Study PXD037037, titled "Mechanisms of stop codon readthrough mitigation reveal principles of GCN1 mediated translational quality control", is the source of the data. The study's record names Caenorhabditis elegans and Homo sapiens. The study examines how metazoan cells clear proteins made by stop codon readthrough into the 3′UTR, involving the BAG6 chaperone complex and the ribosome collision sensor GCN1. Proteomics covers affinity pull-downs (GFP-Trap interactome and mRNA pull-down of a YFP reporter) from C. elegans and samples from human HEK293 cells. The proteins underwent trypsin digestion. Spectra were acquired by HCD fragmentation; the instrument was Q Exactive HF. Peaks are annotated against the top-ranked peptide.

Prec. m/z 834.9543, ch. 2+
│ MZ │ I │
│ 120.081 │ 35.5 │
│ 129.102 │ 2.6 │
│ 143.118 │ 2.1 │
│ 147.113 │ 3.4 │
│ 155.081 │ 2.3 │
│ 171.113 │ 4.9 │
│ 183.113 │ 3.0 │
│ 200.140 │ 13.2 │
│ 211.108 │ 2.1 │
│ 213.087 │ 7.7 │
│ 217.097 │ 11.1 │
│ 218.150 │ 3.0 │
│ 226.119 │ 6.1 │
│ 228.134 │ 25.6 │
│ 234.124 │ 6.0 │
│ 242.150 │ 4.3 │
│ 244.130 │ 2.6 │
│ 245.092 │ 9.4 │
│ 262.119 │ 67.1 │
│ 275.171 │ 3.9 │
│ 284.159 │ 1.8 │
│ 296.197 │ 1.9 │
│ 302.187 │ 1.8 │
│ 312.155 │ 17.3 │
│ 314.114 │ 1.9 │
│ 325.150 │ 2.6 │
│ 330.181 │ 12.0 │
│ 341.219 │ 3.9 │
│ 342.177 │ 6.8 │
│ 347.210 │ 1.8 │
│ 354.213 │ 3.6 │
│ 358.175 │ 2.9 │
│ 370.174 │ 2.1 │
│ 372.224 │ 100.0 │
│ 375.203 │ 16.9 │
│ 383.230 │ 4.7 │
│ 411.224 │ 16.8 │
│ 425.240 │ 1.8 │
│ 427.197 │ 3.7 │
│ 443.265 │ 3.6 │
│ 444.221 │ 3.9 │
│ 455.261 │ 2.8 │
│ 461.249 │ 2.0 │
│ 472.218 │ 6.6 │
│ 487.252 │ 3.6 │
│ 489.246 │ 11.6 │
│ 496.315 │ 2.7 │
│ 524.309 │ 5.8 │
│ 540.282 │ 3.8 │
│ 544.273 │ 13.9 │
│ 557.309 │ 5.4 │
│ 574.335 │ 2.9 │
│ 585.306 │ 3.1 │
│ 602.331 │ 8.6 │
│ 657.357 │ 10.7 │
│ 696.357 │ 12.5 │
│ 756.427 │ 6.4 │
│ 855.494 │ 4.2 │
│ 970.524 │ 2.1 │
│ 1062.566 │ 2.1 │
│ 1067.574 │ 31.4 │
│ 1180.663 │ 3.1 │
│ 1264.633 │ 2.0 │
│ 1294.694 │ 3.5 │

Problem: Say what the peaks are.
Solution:
y(1): 147.113
y(2): 218.150
y(3): 275.171
y(4): 372.224
y(5): 487.252
y(6): 544.273
y(7): 657.357
y(8): 756.427
y(9): 855.494
y(10): 970.524
y(11): 1067.574
y(12): 1180.663
y(13): 1294.694
b(2): 262.119
b(3): 375.203
b(4): 489.246
b(5): 602.331
y(1)-H2O: 129.102
y(2)-H2O: 200.140
y(4)-H2O: 354.213
b(2)-NH3: 245.092
b(3)-NH3: 358.175
b(4)-NH3: 472.218
b(5)-NH3: 585.306
a(2): 234.124
a(3): 347.210
a(4): 461.249
a(5): 574.335
internal-IG-CO: 143.118
internal-PG: 155.081
internal-IG: 171.113
internal-PD: 213.087
internal-PGA: 226.119
internal-NI: 228.134
internal-PDV: 312.155
internal-INL: 341.219
internal-NIN: 342.177
internal-PDVV: 411.224
internal-LPDV: 425.240
internal-NINL: 455.261
internal-PDVVI: 524.309
immonium F: 120.081

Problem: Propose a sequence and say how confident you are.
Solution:
#1 FNINLPDVVIGDPGAK - 0.99

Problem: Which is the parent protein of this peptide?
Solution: CUB-like domain-containing protein (CELE_F53C11.1, Q93765, Caenorhabditis elegans), residues 385 to 400.